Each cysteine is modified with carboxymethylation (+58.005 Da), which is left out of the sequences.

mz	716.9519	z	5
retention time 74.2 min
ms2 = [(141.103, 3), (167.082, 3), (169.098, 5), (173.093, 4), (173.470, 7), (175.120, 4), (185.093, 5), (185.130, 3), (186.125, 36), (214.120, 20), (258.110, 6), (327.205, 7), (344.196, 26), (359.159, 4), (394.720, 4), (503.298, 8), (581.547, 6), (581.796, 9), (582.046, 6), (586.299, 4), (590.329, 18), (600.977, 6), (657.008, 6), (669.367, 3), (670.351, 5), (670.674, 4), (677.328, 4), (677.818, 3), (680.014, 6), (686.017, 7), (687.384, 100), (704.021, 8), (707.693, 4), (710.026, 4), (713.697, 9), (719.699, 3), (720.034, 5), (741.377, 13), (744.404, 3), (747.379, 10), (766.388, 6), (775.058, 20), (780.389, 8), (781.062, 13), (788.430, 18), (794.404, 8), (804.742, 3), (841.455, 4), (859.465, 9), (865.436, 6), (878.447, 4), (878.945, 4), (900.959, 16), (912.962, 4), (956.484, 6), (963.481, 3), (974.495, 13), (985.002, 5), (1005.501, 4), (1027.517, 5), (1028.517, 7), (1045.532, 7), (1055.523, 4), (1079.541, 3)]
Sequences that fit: unidentified

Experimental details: This one is from Homo sapiens. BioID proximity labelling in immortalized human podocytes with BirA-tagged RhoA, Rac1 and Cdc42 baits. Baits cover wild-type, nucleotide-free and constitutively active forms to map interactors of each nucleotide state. Proteins were subjected to digestion with trypsin. Note that the instrument was Orbitrap Fusion.